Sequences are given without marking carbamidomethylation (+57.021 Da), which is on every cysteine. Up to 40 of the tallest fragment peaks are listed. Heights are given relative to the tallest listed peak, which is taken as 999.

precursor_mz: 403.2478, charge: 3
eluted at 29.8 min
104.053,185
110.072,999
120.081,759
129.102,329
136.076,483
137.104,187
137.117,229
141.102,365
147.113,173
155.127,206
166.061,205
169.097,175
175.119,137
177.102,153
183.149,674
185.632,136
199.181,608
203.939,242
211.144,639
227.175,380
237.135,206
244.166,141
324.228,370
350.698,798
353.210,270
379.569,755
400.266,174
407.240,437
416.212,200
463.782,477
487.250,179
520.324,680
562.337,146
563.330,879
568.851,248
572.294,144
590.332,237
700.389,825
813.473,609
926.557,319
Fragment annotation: 147.113 y1 +K, 244.166 y2 +P, 400.266 y3 +R, 563.330 y4 +Y, 700.389 y5 +H, 350.698 y5²⁺, 813.473 y6 +L, 407.240 y6²⁺, 926.557 y7 +L, 463.782 y7²⁺, 520.324 y8²⁺ +L, 568.851 y9²⁺ +P, 379.569 y9³⁺, 169.097 b2 +AP, 129.102 y1-H2O, 141.102 a2, 183.149 int PL-CO, 199.181 int LL-CO, 211.144 int PL, 227.175 int LL, 324.228 int PLL, 110.072 imm H, 136.076 imm Y
First choice: APLLLHYRPK (0.99)
Chemical formula: C58H94N16O12 | Precursor mass error: -1.8 ppm | Explained intensity: 75% | Backbone bonds with an ion: 9 of 9 | Protein: Polycomb group RING finger protein 3 (PCGF3, Q3KNV8) | Protein positions: 229-238 | Residues the ladder does not order: none

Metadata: The specimen is from Homo sapiens. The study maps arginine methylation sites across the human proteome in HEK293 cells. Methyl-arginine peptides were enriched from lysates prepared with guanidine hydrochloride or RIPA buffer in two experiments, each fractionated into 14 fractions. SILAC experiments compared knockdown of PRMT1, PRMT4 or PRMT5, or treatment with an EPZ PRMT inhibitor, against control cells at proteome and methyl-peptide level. Sample conditions: strain: HEK293; material: cells; method: SILAC labelling; fraction: 14. The protease used was trypsin. The peptide ions were fragmented by HCD.